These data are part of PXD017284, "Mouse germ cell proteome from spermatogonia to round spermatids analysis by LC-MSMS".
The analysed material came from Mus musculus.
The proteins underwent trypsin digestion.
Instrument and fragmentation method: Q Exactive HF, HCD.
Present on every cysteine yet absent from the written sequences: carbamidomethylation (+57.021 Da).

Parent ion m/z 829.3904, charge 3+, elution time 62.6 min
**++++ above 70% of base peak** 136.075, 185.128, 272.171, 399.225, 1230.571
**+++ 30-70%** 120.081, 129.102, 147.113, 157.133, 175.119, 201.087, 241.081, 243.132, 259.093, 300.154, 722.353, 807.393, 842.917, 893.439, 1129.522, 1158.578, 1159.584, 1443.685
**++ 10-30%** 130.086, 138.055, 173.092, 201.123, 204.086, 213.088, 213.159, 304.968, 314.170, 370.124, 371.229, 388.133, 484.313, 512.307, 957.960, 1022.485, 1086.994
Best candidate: LAEEEETAGLGGVTGSGSFFREDK (probable, 90%)
Mods: none | Explained intensity: 57% | Protein: Homeodomain-interacting protein kinase 4 (Hipk4, Q3V016) | Stretches of unproven order: L1-A2, G9-L10, G11-V13, G15-D23
Fragment matches: {"120.081": "imm. F", "129.102": "y1-H2O", "130.086": "y1-NH3", "147.113": "y1", "157.133": "a2", "173.092": "int. TA", "185.128": "b2", "201.087": "int. AE", "201.123": "int. VT", "241.081": "int. EE-H2O", "259.093": "int. EE", "314.170": "b3", "370.124": "int. EEE-H2O", "388.133": "int. EEE", "807.393": "y16++", "842.917": "y17++", "893.439": "y18++", "957.960": "y19++", "1022.485": "y20++", "1086.994": "y21++", "1129.522": "y10", "1230.571": "y11", "1443.685": "y14"}